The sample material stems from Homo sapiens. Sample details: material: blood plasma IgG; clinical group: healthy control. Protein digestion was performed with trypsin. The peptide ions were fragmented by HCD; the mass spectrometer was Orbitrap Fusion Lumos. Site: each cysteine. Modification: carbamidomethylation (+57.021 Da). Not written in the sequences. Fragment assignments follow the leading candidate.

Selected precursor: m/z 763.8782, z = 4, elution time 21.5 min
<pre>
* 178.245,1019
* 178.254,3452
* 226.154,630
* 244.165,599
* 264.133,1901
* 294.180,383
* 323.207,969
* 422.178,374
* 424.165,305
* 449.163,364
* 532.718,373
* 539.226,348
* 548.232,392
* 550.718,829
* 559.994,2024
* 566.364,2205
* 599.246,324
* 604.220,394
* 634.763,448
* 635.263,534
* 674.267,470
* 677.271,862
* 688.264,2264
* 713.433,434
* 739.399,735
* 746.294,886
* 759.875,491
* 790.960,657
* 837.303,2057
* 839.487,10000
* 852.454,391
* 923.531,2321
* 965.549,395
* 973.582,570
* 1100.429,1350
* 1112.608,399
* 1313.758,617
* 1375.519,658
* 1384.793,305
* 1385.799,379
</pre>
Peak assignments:
| m/z | ion |
|---|---|
| 244.165 | y2 +PK |
| 566.364 | y5 +PPK |
| 713.433 | y6 +F |
| 973.582 | y8 +FL |
| 1313.758 | y12 |
| 1384.793 | y13 +A |
| 790.960 | y15(2+) +PV |
| 839.487 | y16(2+) +P |
| 559.994 | y16(3+) |
| 923.531 | y18(2+) +PA |
| 739.399 | y21(3+) +PP[Oxidation]C |
| 449.163 | b3 +KCC |
| 548.232 | b4 +V |
| 677.271 | b5 +E |
| 837.303 | b6 +C |
| 604.220 | b9(2+) +PP[Oxidation]C |
| 1375.519 | b11 +PA |
| 688.264 | b11(2+) |
| 226.154 | y2-18 |
| 294.180 | internal PPV |
| 323.207 | internal PPK |
| 539.226 | internal PP[Oxidation]CPA |
| 1385.799 | y13 13C |
Proposed sequence: KCCVECPP[Oxidation]CPAPPVAGPSVFLFPPKPK, less likely; KCCVECP[Oxidation]PCPAPPVAGPSVFLFPPKPK, less likely
Same sequence; the site is what is uncertain.
Measured neutral mass: 3051.484 Da